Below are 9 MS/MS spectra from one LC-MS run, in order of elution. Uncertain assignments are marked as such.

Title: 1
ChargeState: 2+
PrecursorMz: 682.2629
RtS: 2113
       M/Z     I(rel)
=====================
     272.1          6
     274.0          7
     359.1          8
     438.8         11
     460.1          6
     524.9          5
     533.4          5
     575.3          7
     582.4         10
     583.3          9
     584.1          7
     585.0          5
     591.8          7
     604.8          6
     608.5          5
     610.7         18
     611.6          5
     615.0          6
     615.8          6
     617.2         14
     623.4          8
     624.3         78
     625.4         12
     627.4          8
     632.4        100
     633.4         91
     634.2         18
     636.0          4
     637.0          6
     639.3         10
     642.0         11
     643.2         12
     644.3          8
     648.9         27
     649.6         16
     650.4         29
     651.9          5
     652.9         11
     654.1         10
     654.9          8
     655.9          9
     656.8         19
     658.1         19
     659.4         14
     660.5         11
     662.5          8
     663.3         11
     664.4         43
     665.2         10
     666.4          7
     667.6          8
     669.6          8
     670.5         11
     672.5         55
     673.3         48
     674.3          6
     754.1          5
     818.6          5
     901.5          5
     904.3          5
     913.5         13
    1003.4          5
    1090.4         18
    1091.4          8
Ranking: {"LC[Carbamidomethyl]SSS[Phospho]SSDTSPR": "40%", "LC[Carbamidomethyl]SS[Phospho]SSSDTSPR": "20%", "LC[Carbamidomethyl]SSSS[Phospho]SDTSPR": "20%", "LC[Carbamidomethyl]SSSSS[Phospho]DTSPR": "5%"}
These differ only in where the modification sits.
Protein match: Zinc finger C3HC-type protein 1 (Zc3hc1, Q80YV2)
Explained peaks (best match): y10 at 1090.4 | y6 at 662.5 | y3 at 359.1 | y5 at 575.3 | b2 at 274.0 | y4 at 460.1 | y2 at 272.1 | b8 at 904.3 | y9 at 1003.4

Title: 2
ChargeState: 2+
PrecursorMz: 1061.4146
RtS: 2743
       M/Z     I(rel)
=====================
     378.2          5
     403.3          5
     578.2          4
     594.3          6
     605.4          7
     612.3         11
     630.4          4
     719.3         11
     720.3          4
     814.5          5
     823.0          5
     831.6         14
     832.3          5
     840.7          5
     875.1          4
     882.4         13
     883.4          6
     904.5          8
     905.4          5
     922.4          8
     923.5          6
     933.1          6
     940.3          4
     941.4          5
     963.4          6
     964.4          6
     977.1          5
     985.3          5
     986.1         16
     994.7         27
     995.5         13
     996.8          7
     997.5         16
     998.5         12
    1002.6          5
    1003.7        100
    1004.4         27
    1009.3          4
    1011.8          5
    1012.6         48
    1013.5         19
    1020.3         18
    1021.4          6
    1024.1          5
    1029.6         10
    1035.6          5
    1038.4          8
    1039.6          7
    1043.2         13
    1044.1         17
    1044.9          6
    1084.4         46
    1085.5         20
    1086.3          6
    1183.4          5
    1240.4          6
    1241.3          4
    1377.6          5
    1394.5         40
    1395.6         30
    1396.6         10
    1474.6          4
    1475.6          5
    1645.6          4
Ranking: {"EGASS[Phospho]SEPNVSDYNSDNAAK": "45%", "EGASSS[Phospho]EPNVSDYNSDNAAK": "30%", "EGAS[Phospho]SSEPNVSDYNSDNAAK": "20%"}
These differ only in where the modification sits.
Protein match: Diacylglycerol kinase gamma (Dgkg, Q91WG7)
Explained peaks (best match): prec-H3PO4++ at 1012.6 | y10 at 1084.4 | y13 at 1394.5 | y13 13C at 1395.6 | y10 13C at 1085.5 | b10-H2O at 1020.3 | y9 at 997.5 | y8 at 882.4 | y9 13C at 998.5 | y7 at 719.3 | b9-NH3 at 922.4 | b10 at 1038.4 | y6 at 605.4 | y19++ at 996.8 | b12 at 1240.4 | y8 13C at 883.4 | y17++ at 933.1 | y13-NH3 at 1377.6 | y11 at 1183.4 | y4 at 403.3 | y7 13C at 720.3 | b7-H3PO4 at 630.4 | b10-H3PO4 at 940.3 | b12 13C at 1241.3

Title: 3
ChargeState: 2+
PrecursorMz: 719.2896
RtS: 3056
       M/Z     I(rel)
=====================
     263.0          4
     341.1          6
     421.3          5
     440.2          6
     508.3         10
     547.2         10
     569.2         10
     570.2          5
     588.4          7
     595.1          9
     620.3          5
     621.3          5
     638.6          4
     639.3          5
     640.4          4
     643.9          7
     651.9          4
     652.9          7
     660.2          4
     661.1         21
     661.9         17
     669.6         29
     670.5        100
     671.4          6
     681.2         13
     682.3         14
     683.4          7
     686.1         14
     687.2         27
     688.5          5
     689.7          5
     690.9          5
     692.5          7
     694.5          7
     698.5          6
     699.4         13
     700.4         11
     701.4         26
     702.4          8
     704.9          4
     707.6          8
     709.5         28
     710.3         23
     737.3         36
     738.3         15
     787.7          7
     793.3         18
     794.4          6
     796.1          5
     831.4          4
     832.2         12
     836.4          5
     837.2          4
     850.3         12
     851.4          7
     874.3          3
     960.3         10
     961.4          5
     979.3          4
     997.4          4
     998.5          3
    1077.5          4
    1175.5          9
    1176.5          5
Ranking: {"DM[Oxidation]SQS[Phospho]PTSSFVR": "95%"}
Modified residues: oxidation on M2 and phosphorylation on S5
Calculated monoisotopic mass: 1436.5643 Da
Protein match: Dedicator of cytokinesis protein 10 (Dock10, Q8BZN6)
Order not shown by the fragments: D1-M2, S3-Q4, P6-T7, F10-R12
Explained peaks: prec-H3PO4++ at 670.5 | y7 at 793.3 | b8-H3PO4 at 832.2 | y8 at 960.3 | b5-H3PO4 at 547.2 | y4 at 508.3 | y10 at 1175.5 | y5 at 595.1 | y10++ at 588.4 | y7 13C at 794.4 | y8 13C at 961.4 | y10 13C at 1176.5 | y3 at 421.3 | b2 at 263.0 | y10-H3PO4 at 1077.5

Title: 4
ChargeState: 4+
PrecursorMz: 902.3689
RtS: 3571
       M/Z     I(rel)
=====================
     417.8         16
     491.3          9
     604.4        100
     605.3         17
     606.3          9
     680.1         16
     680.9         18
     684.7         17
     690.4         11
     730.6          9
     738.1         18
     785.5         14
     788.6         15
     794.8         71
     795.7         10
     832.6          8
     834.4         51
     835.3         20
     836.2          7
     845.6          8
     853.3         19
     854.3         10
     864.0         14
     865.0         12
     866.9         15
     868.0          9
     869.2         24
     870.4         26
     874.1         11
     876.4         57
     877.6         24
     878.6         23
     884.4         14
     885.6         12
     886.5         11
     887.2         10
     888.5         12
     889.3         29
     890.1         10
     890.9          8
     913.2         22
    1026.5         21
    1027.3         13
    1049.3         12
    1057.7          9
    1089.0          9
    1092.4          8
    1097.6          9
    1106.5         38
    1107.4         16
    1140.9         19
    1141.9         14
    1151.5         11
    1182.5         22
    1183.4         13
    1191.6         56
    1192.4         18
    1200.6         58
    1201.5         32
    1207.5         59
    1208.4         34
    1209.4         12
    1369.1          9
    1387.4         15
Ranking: {"GPSS[Phospho]QEDESGGLEDSPDRGAC[Carbamidomethyl]STPEM[Oxidation]PQFESVK": "30%", "GPS[Phospho]SQEDESGGLEDSPDRGAC[Carbamidomethyl]STPEM[Oxidation]PQFESVK": "25%", "GPSSQEDESGGLEDS[Phospho]PDRGAC[Carbamidomethyl]STPEM[Oxidation]PQFESVK": "20%", "GPSSQEDES[Phospho]GGLEDSPDRGAC[Carbamidomethyl]STPEM[Oxidation]PQFESVK": "15%"}
These differ only in where the modification sits.
Protein match: Band 4.1-like protein 1 (Epb41l1, Q9Z2H5)
Explained peaks (best match): y10++ at 604.4 | y10 at 1207.5 | b23++ at 1200.6 | b23-H2O++ or y21++ at 1191.6 | y7 at 834.4 | b21++ at 1106.5 | y10 13C at 1208.4 | b20++ or y18++ at 1026.5 | b22-H2O++ at 1140.9 | y7++ at 417.8 | b26++ at 1387.4 | b17++ at 884.4 | b21-H3PO4++ at 1057.7 | b21-H2O++ at 1097.6 | y8++ at 491.3 | y22+++ at 832.6

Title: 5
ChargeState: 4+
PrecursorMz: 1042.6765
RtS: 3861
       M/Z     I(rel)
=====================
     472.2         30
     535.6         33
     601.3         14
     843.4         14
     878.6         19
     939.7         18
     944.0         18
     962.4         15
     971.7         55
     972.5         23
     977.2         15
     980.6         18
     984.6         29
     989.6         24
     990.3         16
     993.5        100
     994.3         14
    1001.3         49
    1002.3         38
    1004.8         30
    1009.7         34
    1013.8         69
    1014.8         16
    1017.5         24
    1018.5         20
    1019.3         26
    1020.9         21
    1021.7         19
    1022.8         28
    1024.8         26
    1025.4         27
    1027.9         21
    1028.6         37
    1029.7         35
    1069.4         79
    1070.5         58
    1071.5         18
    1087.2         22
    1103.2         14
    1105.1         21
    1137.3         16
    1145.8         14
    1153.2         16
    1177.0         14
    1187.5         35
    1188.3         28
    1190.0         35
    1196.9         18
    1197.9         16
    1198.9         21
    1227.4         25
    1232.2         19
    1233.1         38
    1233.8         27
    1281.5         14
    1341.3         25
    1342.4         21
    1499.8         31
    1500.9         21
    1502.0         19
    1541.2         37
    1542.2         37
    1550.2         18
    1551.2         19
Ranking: {"ETEVSKGSAES[Phospho]PDEGIT[Phospho]TTEGEGEC[Carbamidomethyl]EQTPEELEPVEK": "10%", "ETEVSKGSAES[Phospho]PDEGITT[Phospho]TEGEGEC[Carbamidomethyl]EQTPEELEPVEK": "10%", "ETEVSKGSAES[Phospho]PDEGITTTEGEGEC[Carbamidomethyl]EQT[Phospho]PEELEPVEK": "10%", "ETEVS[Phospho]KGSAES[Phospho]PDEGITTTEGEGEC[Carbamidomethyl]EQTPEELEPVEK": "10%"}
These differ only in where the modification sits.
Explained peaks (best match): y9 at 1069.4 | y9 13C at 1070.5 | b28-H2O++ at 1541.2 | y21-H3PO4++ at 1187.5 | y9++ at 535.6 | b27++ at 1499.8 | y4 at 472.2 | b20++ at 1105.1 | b28++ at 1550.2 | y17++ at 980.6 | b17++ at 939.7 | y5 at 601.3 | y7 at 843.4

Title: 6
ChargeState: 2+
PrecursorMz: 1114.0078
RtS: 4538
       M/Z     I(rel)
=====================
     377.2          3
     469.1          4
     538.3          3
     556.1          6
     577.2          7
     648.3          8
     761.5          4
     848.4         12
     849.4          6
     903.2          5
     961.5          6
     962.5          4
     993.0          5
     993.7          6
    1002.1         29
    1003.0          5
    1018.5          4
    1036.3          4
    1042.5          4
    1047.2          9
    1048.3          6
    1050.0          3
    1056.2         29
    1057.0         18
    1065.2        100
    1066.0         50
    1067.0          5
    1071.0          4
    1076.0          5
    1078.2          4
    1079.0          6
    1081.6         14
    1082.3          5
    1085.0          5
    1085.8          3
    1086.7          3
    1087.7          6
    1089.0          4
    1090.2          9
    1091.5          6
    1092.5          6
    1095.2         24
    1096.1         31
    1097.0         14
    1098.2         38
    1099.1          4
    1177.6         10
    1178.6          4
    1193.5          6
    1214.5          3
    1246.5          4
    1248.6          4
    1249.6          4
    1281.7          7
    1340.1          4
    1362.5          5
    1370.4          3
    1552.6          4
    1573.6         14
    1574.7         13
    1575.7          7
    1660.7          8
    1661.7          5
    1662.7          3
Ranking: {"GS[Phospho]PTGSSPNNASELSLASLTEK": "70%", "GSPTGS[Phospho]SPNNASELSLASLTEK": "10%", "GSPT[Phospho]GSSPNNASELSLASLTEK": "10%", "GSPTGSS[Phospho]PNNASELSLASLTEK": "5%"}
These differ only in where the modification sits.
Protein match: Cytospin-B (Specc1, Q5SXY1)
Explained peaks (best match): prec-H3PO4++ at 1065.2 | y20++ at 1002.1 | y15 at 1573.6 | y15 13C at 1574.7 | y8 at 848.4 | y11 at 1177.6 | y16 at 1660.7 | y6 at 648.3 | y5 at 577.2 | y8 13C at 849.4 | y9 at 961.5 | b7-H3PO4 at 556.1 | y16 13C at 1661.7 | b14-NH3 at 1362.5 | y7 at 761.5 | y9 13C at 962.5 | b17-H3PO4 at 1552.6 | y11 13C at 1178.6 | b6-H3PO4 at 469.1 | y12 at 1248.6 | y3 at 377.2

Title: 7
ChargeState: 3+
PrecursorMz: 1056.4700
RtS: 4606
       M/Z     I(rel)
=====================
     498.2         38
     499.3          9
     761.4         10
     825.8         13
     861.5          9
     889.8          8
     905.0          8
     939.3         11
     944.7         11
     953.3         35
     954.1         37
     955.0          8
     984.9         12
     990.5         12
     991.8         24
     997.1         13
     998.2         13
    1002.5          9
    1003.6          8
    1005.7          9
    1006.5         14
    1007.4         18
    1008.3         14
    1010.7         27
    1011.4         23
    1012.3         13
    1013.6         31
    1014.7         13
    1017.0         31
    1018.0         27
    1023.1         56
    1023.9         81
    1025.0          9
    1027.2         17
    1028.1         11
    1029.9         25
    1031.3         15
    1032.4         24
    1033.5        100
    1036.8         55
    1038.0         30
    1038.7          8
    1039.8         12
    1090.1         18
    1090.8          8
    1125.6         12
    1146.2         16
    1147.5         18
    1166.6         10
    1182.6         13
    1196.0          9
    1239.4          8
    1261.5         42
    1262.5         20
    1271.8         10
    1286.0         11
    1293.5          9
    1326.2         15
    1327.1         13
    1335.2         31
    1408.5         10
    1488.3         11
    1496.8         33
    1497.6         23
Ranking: {"[Acetyl]-MGSVS[Phospho]NQQFAGGC[Carbamidomethyl]AKAAEKAPEEAPPDAAR": "50%", "WALSTEDANASDPS[Phospho]AEGTASPESDAQPLIR picked at isotope +1": "20%", "[Acetyl]-MGS[Phospho]VSNQQFAGGC[Carbamidomethyl]AKAAEKAPEEAPPDAAR": "10%"}
Explained peaks (best match): prec-H3PO4+++ at 1023.9 | b19++ at 1023.1 | b8 at 954.1 | y16++ at 825.8 | b29-H2O++ at 1488.3 | b24++ at 1271.8 | y17++ at 861.5 | b8 13C at 955.0

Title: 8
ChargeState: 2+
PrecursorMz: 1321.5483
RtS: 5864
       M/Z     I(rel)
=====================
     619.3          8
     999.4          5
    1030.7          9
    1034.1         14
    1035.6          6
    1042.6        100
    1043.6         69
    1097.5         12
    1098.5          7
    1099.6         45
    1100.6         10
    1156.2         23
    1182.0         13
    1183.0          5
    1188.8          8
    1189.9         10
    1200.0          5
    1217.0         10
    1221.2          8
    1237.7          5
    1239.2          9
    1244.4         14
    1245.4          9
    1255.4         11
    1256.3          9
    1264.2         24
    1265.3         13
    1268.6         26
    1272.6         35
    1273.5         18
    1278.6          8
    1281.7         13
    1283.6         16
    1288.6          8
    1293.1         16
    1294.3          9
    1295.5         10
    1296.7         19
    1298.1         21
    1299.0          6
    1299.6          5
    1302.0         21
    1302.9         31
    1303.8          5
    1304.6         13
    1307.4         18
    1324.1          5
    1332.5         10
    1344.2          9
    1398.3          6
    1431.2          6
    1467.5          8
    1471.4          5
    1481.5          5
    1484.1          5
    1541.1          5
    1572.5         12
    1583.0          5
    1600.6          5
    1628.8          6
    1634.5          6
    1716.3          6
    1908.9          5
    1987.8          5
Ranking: {"S[Phospho]YNNPPC[Carbamidomethyl]EENLFSDYISEVER": "85%"}
Modified residues: phosphorylation on S1 and carbamidomethylation on C7
Calculated monoisotopic mass: 2641.0680 Da
Protein match: Glutamate receptor ionotropic, NMDA 2B (Grin2b, Q01097)
Order not shown by the fragments: S1-N3, P5-L11, S13-I16, S17-R21
Explained peaks: y17++ at 1042.6 | y18++ at 1099.6 | prec-H3PO4++ at 1272.6 | y10 at 1244.4 | y9 at 1097.5 | y10 13C at 1245.4 | y5 at 619.3 | y9 13C at 1098.5 | b11 at 1398.3

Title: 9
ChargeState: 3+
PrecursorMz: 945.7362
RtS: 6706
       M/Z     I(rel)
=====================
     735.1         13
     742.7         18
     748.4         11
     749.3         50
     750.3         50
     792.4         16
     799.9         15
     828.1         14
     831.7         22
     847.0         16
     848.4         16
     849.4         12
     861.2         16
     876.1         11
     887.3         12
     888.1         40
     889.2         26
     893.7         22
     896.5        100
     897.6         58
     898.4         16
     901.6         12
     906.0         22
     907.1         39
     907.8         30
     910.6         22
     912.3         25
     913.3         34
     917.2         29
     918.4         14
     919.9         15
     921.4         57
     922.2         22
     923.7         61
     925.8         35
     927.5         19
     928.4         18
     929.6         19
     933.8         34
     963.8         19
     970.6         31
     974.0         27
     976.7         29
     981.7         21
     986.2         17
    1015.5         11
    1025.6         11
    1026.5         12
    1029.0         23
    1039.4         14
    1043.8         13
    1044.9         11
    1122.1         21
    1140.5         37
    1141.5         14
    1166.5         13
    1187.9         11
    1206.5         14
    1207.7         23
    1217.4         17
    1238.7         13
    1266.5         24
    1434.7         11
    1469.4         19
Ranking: {"ES[Phospho]ETFSDSS[Phospho]PIEIIDEFPTFVSAK": "25%", "ESETFS[Phospho]DSS[Phospho]PIEIIDEFPTFVSAK": "20%", "ESETFSDS[Phospho]S[Phospho]PIEIIDEFPTFVSAK": "15%", "ESET[Phospho]FSDSS[Phospho]PIEIIDEFPTFVSAK": "15%"}
These differ only in where the modification sits.
Explained peaks (best match): y8 at 896.5 | y8 13C at 897.6 | b16-H3PO4++ at 921.4 | y7 at 749.3 | y16-H3PO4++ at 888.1 | y10 at 1140.5 | prec-H3PO4+++ at 913.3 | b16++ at 970.6 | b15++ at 906.0 | b12 at 1469.4 | b14++ at 848.4 | y10 13C at 1141.5 | b17++ or b18-H3PO4++ at 1043.8 | b12++ at 735.1 | b7 at 876.1 | y13++ at 748.4 | y9 at 1025.6

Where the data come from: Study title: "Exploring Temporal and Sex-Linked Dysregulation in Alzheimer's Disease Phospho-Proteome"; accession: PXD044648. The sample originates from Mus musculus. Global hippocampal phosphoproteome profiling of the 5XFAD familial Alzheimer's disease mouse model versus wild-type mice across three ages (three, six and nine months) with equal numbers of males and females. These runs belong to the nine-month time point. Experimental condition: material: hippocampus; time: 9 months of age; extract: TiO2-enriched phosphopeptides. The sample was digested using trypsin. Spectra were acquired by CID fragmentation; the instrument was LTQ Orbitrap Elite. Fragment m/z values are accurate only to about 0.5.